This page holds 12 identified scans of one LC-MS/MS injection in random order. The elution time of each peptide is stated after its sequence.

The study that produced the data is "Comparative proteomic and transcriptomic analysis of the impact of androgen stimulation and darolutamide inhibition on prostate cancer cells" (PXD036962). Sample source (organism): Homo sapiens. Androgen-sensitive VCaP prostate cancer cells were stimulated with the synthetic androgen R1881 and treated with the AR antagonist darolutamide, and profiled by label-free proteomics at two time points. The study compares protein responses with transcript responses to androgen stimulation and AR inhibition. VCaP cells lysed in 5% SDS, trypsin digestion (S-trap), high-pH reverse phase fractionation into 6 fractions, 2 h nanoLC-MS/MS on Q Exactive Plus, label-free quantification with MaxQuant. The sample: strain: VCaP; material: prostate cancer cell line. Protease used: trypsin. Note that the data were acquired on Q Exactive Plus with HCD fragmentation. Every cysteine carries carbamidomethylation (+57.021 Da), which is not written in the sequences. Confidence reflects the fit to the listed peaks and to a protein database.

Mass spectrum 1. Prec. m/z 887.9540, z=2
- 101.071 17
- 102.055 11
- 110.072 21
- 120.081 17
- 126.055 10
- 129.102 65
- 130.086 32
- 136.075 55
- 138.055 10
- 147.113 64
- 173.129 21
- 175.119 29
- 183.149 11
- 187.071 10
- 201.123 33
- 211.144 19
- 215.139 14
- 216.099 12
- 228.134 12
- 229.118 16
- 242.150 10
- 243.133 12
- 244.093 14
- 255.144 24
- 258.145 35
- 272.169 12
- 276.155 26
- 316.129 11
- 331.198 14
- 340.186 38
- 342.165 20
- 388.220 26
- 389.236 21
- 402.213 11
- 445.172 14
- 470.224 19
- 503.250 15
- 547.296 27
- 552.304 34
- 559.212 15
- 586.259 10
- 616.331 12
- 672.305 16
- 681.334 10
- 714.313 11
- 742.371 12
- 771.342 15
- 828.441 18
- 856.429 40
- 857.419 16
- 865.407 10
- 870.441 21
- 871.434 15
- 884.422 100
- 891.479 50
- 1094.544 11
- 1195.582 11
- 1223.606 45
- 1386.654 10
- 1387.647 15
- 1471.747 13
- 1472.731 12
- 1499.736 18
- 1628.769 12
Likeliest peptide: GRNEEQGIPLEYLEK [99%]
Annotation: 101.071 [Q immonium]; 102.055 [E immonium]; 129.102 [y1-H2O]; 130.086 [y1-NH3]; 136.075 [Y immonium]; 147.113 [y1]; 183.149 [internal IP-CO]; 211.144 [internal IP]; 215.139 [internal LE-CO]; 216.099 [internal NE-CO]; 243.133 [internal LE]; 244.093 [internal NE]; 258.145 [y2-H2O]; 276.155 [y2]; 340.186 [internal PLE]; 389.236 [y3]; 503.250 [internal PLEY]; 552.304 [y4]; 586.259 [b5]; 616.331 [internal PLEYL]; 681.334 [y5]; 714.313 [b6]; 771.342 [b7]; 856.429 [a8]; 884.422 [b8]; 891.479 [y7]; 1094.544 [b10]; 1223.606 [b11]; 1386.654 [b12]; 1387.647 [b12 13C]; 1471.747 [a13]; 1499.736 [b13]; 1628.769 [b14]
RT: 61.3 min

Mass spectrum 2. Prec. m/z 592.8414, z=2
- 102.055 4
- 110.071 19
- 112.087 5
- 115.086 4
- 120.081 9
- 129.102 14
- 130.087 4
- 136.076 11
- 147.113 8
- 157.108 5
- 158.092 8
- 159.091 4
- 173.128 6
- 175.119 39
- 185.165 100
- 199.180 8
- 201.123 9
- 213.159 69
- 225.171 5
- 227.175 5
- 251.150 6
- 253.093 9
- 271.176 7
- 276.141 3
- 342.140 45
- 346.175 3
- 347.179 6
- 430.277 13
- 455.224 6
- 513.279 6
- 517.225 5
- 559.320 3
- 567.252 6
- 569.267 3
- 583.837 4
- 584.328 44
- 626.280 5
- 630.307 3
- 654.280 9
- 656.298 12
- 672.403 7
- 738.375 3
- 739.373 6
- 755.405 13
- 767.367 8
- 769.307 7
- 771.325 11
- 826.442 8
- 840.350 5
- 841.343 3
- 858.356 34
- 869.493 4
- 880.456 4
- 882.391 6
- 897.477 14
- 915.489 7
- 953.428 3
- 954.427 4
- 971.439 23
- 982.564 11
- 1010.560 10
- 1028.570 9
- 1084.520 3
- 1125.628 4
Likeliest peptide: RLNEIEAALR [99%]
Annotation: 102.055 [E immonium]; 112.087 [R-NH3 immonium]; 157.108 [y1-H2O]; 158.092 [y1-NH3]; 175.119 [y1]; 271.176 [y2-NH3]; 430.277 [y4]; 513.279 [b4]; 559.320 [y5]; 583.837 [precursor-H2O²⁺]; 584.328 [precursor-NH3²⁺]; 672.403 [y6]; 738.375 [b6-NH3]; 755.405 [b6]; 826.442 [b7]; 880.456 [b8-NH3]; 897.477 [b8]; 915.489 [y8]; 982.564 [a9]; 1010.560 [b9]; 1028.570 [y9]
RT: 49.0 min

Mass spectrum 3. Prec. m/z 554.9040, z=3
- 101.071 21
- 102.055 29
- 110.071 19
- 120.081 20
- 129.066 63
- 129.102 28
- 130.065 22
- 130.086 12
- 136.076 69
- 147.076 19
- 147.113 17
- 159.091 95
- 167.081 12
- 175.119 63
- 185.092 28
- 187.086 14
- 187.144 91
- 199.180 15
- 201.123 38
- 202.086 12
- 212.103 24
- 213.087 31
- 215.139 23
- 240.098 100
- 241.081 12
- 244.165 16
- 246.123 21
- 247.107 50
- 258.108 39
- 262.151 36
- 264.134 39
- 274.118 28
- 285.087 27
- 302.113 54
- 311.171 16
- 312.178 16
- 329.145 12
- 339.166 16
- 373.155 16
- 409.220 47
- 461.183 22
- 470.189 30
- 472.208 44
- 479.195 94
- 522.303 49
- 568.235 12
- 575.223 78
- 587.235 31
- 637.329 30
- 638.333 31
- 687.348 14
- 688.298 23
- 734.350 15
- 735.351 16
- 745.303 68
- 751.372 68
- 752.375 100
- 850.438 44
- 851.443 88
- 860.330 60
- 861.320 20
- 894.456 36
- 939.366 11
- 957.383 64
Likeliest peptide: QYWDIPDGTDCHR [99%]
Annotation: 101.071 [a1]; 110.071 [H immonium]; 136.076 [Y immonium]; 159.091 [W immonium]; 175.119 [y1]; 264.134 [a2]; 274.118 [b2-H2O]; 312.178 [y2]; 373.155 [y6²⁺]; 461.183 [b3-NH3]; 470.189 [y8-H2O²⁺]; 472.208 [y3]; 479.195 [y8²⁺]; 575.223 [b4-H2O]; 587.235 [y4]; 745.303 [y6]; 860.330 [y7]; 939.366 [y8-H2O]; 957.383 [y8]
Likely also present: EQVNDLFSR (2+), giving 258.108 [b2]; 262.151 [y2]; 409.220 [y3]; 522.303 [y4]; 637.329 [y5]; 751.372 [y6]; 850.438 [y7]
RT: 52.4 min

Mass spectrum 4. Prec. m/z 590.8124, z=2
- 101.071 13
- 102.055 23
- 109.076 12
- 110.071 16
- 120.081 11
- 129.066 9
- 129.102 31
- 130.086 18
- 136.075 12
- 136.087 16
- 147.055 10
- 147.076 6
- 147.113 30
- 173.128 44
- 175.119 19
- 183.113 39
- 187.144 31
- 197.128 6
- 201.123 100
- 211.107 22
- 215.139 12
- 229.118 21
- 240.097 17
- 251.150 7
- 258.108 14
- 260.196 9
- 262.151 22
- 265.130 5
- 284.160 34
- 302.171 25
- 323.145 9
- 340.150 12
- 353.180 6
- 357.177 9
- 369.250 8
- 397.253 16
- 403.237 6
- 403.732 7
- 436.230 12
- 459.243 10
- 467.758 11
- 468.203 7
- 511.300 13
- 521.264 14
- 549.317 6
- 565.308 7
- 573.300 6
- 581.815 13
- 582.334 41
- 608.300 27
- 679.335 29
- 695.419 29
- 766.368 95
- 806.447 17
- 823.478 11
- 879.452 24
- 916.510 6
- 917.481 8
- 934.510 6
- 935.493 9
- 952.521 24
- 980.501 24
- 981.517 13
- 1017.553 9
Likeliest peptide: SLTISASGSTTR [99%]
Annotation: 173.128 [a2]; 175.119 [y1]; 183.113 [b2-H2O]; 187.144 [internal LT-CO]; 197.128 [internal LT-H2O]; 201.123 [b2]; 215.139 [internal LT]; 284.160 [b3-H2O]; 302.171 [b3]; 521.264 [y5]; 608.300 [y6]; 679.335 [y7]; 766.368 [y8]; 879.452 [y9]; 980.501 [y10]
RT: 36.5 min

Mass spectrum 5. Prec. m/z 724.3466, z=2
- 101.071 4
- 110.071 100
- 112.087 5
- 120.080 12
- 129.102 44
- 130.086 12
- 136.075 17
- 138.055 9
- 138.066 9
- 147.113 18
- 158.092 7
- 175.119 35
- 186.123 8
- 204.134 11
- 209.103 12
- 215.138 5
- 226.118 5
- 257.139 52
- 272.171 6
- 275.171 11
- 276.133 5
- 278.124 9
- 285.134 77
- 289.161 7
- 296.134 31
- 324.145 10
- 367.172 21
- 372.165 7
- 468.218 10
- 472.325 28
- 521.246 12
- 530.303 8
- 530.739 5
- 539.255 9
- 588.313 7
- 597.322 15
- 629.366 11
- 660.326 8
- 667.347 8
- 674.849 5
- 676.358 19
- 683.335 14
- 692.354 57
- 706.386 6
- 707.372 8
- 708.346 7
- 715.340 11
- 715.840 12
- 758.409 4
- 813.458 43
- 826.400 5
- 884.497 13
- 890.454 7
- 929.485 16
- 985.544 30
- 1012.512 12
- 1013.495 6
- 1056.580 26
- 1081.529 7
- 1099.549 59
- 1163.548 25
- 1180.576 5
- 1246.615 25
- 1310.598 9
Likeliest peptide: HFSM(ox)GNEVLQNR [90%]
Annotation: 101.071 [Q immonium]; 110.071 [H immonium]; 112.087 [R-NH3 immonium]; 120.080 [F immonium]; 158.092 [y1-NH3]; 175.119 [y1]; 257.139 [a2]; 285.134 [b2]; 289.161 [y2]; 372.165 [b3]; 530.303 [y4]; 629.366 [y5]; 715.340 [precursor-H2O²⁺]; 715.840 [precursor-NH3²⁺]; 758.409 [y6]; 929.485 [y8]; 1012.512 [y9-CH4SO]; 1099.549 [y10-CH4SO]; 1163.548 [y10]; 1246.615 [y11-CH4SO]; 1310.598 [y11]
RT: 31.6 min

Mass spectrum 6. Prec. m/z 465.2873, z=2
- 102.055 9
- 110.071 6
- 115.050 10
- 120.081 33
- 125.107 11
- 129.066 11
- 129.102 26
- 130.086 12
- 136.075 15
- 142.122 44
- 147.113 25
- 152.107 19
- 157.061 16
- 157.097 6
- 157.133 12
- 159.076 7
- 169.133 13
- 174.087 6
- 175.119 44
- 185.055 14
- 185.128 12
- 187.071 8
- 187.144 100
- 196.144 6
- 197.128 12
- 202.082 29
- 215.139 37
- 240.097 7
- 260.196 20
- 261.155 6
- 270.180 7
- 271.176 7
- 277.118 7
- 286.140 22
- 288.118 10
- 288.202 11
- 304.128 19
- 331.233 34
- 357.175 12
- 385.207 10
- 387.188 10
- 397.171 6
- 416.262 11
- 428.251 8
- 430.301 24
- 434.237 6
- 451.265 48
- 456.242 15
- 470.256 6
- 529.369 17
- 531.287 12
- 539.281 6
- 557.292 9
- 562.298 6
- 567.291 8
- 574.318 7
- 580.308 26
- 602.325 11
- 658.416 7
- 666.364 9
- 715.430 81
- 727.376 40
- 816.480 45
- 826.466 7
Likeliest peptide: LTGEVVALK [99%]
Annotation: 102.055 [E immonium]; 129.102 [y1-H2O]; 130.086 [y1-NH3]; 147.113 [y1]; 187.144 [a2]; 197.128 [b2-H2O]; 215.139 [b2]; 260.196 [y2]; 270.180 [internal VVA]; 286.140 [internal GEV]; 288.118 [internal TGE]; 331.233 [y3]; 385.207 [internal GEVV]; 387.188 [internal TGEV]; 430.301 [y4]; 529.369 [y5]; 658.416 [y6]; 715.430 [y7]; 816.480 [y8]
RT: 47.2 min

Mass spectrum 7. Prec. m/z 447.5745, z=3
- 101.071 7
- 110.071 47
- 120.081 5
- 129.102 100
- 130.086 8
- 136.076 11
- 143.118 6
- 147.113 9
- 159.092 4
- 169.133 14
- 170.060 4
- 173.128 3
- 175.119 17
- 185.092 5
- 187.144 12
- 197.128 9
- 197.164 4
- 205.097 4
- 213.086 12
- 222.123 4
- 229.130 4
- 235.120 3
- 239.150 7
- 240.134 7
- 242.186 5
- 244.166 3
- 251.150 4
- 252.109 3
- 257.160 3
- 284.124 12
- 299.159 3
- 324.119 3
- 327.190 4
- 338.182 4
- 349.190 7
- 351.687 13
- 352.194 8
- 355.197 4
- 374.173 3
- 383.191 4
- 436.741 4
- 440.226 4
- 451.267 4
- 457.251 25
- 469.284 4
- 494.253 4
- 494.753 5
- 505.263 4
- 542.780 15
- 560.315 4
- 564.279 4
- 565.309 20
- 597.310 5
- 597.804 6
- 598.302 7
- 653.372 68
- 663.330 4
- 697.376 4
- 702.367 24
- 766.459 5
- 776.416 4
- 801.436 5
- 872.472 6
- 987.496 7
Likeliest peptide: KQPDAVHNIYR [99%]
Annotation: 101.071 [Q immonium]; 110.071 [H immonium]; 120.081 [b2-H2O²⁺]; 136.076 [Y immonium]; 175.119 [y1]; 239.150 [b2-H2O]; 240.134 [b2-NH3]; 257.160 [b2]; 284.124 [internal PDA]; 338.182 [y2]; 351.687 [y5²⁺]; 383.191 [internal PDAV]; 436.741 [y7²⁺]; 451.267 [y3]; 494.253 [y8²⁺]; 542.780 [y9²⁺]; 565.309 [y4]; 597.804 [y10-H2O²⁺]; 598.302 [y10-H2O²⁺ 13C]; 702.367 [y5]; 801.436 [y6]; 872.472 [y7]; 987.496 [y8]
RT: 27.0 min

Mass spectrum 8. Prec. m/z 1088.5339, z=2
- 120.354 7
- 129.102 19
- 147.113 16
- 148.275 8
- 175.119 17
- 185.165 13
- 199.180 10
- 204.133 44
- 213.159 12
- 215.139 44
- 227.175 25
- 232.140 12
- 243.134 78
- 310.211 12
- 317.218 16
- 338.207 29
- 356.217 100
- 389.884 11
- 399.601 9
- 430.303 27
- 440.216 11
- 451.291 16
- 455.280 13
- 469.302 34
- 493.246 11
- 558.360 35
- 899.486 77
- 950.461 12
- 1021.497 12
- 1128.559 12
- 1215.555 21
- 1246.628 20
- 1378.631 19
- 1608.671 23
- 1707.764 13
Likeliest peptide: EIILVDDYSNDPEDGALLGK [99%]
Annotation: 129.102 [y1-H2O]; 147.113 [y1]; 185.165 [internal LV-CO]; 199.180 [internal II-CO]; 204.133 [y2]; 213.159 [internal LV]; 215.139 [a2]; 227.175 [internal II]; 243.134 [b2]; 317.218 [y3]; 338.207 [b3-H2O]; 356.217 [b3]; 430.303 [y4]; 451.291 [b4-H2O]; 469.302 [b4]; 558.360 [y6]; 899.486 [y9]; 1128.559 [y11]; 1378.631 [y13]; 1707.764 [y16]
RT: 75.7 min

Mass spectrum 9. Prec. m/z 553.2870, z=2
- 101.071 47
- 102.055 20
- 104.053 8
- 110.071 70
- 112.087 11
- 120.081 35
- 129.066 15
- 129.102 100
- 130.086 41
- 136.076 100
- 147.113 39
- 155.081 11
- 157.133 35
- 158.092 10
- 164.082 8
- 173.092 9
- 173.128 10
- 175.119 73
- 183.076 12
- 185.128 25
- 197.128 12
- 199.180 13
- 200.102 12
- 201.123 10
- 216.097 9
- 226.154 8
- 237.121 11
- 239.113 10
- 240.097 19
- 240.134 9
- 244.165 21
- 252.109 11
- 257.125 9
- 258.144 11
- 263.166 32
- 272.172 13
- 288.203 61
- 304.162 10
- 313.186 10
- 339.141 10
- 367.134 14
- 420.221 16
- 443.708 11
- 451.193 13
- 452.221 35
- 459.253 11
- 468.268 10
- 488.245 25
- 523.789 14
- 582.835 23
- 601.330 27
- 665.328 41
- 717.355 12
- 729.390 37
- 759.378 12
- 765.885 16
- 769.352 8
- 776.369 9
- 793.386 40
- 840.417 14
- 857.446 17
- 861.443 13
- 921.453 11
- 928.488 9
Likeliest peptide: LAQQLTM(ox)ER [99%]
Annotation: 101.071 [Q immonium]; 102.055 [E immonium]; 104.053 [M immonium]; 112.087 [R-NH3 immonium]; 157.133 [a2]; 158.092 [y1-NH3]; 175.119 [y1]; 185.128 [b2]; 304.162 [y2]; 313.186 [b3]; 451.193 [y3]; 452.221 [y7-H2O²⁺]; 488.245 [y4-CH4SO]; 601.330 [y5-CH4SO]; 665.328 [y5]; 729.390 [y6-CH4SO]; 793.386 [y6]; 857.446 [y7-CH4SO]; 921.453 [y7]; 928.488 [y8-CH4SO]
RT: 31.3 min

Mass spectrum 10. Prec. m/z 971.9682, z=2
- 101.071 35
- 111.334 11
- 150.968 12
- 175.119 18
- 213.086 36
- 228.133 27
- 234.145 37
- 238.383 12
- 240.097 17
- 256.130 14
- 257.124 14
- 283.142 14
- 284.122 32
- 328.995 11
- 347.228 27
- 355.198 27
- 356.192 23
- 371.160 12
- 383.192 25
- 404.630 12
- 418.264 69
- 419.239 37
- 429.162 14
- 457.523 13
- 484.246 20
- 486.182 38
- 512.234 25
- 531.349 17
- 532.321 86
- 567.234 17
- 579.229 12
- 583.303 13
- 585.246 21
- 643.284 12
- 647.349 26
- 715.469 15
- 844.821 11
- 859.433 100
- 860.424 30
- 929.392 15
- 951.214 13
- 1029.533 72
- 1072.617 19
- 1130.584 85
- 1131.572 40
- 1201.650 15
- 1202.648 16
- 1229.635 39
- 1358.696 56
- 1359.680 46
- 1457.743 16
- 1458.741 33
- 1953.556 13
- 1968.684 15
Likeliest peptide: DSPDAVEVTGLPDDIPFR [90%]
Annotation: 175.119 [y1]; 213.086 [internal PD]; 284.122 [internal PDA]; 383.192 [internal PDAV]; 419.239 [y3]; 486.182 [b5]; 512.234 [internal PDAVE]; 532.321 [y4]; 567.234 [b6-H2O]; 585.246 [b6]; 647.349 [y5]; 859.433 [y7]; 1029.533 [y9]; 1130.584 [y10]; 1229.635 [y11]; 1358.696 [y12]; 1457.743 [y13]
RT: 80.8 min

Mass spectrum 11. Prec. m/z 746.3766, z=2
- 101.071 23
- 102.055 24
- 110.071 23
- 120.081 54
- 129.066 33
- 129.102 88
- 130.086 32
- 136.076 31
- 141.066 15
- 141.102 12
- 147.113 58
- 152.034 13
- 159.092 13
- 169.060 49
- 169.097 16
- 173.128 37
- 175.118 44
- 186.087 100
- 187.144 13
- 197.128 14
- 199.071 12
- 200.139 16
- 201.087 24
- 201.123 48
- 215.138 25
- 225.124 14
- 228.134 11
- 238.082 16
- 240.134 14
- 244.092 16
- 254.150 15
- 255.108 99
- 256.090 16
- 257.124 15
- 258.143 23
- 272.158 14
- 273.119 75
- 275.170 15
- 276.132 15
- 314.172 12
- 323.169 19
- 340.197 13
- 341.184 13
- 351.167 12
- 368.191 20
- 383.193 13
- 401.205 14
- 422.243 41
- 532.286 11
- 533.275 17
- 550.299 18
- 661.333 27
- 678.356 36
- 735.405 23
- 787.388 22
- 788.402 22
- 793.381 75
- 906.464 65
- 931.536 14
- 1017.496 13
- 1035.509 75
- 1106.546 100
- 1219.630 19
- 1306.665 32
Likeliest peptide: GQSLAEIDQQFQK [99%]
Annotation: 101.071 [Q immonium]; 102.055 [E immonium]; 120.081 [F immonium]; 129.102 [y1-H2O]; 130.086 [y1-NH3]; 147.113 [y1]; 169.060 [b2-NH3]; 173.128 [internal SL-CO]; 186.087 [b2]; 201.087 [internal AE]; 201.123 [internal SL]; 244.092 [internal DQ]; 254.150 [internal SLA-H2O]; 255.108 [b3-H2O]; 256.090 [b3-NH3]; 257.124 [internal QQ]; 258.143 [y2-NH3]; 272.158 [internal SLA]; 273.119 [b3]; 275.170 [y2]; 276.132 [internal QF]; 314.172 [internal LAE]; 368.191 [b4-H2O]; 401.205 [internal SLAE]; 422.243 [y3]; 532.286 [y4-H2O]; 533.275 [y4-NH3]; 550.299 [y4]; 661.333 [y5-NH3]; 678.356 [y5]; 793.381 [y6]; 906.464 [y7]; 1017.496 [y8-H2O]; 1035.509 [y8]; 1106.546 [y9]; 1219.630 [y10]; 1306.665 [y11]
RT: 55.7 min

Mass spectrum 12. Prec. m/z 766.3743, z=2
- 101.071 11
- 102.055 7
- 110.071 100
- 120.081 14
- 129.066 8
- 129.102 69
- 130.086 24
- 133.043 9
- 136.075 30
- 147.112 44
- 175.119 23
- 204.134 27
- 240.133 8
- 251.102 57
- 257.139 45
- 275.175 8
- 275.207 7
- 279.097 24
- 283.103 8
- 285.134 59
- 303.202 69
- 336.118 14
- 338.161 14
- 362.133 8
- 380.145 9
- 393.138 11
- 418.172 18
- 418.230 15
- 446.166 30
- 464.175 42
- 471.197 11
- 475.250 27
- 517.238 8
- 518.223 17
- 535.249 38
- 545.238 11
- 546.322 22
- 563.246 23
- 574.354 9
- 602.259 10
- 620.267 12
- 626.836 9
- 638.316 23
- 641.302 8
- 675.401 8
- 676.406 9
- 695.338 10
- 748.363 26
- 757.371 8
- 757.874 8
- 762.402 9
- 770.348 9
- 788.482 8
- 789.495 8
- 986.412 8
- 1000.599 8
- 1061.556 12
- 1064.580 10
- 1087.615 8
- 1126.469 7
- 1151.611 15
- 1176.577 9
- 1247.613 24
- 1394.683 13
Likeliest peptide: HFADGLETDGTLQK [99%]
Annotation: 101.071 [Q immonium]; 102.055 [E immonium]; 110.071 [H immonium]; 120.081 [F immonium]; 129.102 [y1-H2O]; 130.086 [y1-NH3]; 147.112 [y1]; 257.139 [a2]; 275.175 [y2]; 285.134 [b2]; 338.161 [b3-H2O]; 471.197 [b4]; 546.322 [y5]; 641.302 [b6]; 757.371 [precursor-H2O²⁺]; 757.874 [precursor-NH3²⁺]; 762.402 [y7]; 770.348 [b7]; 986.412 [b9]; 1061.556 [y10]; 1126.469 [b11-H2O]; 1176.577 [y11]; 1247.613 [y12]; 1394.683 [y13]
RT: 44.1 min